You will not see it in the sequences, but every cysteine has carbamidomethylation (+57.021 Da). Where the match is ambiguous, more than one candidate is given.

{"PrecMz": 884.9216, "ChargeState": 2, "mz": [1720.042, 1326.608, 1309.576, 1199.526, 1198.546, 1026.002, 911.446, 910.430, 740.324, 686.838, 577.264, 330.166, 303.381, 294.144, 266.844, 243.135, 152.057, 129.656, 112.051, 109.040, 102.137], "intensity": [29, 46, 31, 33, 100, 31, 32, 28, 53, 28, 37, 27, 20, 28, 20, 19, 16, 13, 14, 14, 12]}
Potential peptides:
1. ELSIQSSNGIYSAEDR (prob. 90%)
Modified residues: none | Error: +0.6 ppm | Matched intensity: 54% | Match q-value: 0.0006 | Stretches of unproven order: E1-L2, S6-N8, G9-I10, S12-R16
Fragment matches:
  243.135 b_2
  330.166 b_3
  577.264 y_5
  740.324 y_6
  910.430 y_8
  1198.546 y_11
  1309.576 y_12-NH3
  1326.608 y_12

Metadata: Cleaved with trypsin. Data acquired on LTQ Orbitrap. The peak lists were processed by MaxQuant, which moves fragments of known charge to their 1+ m/z.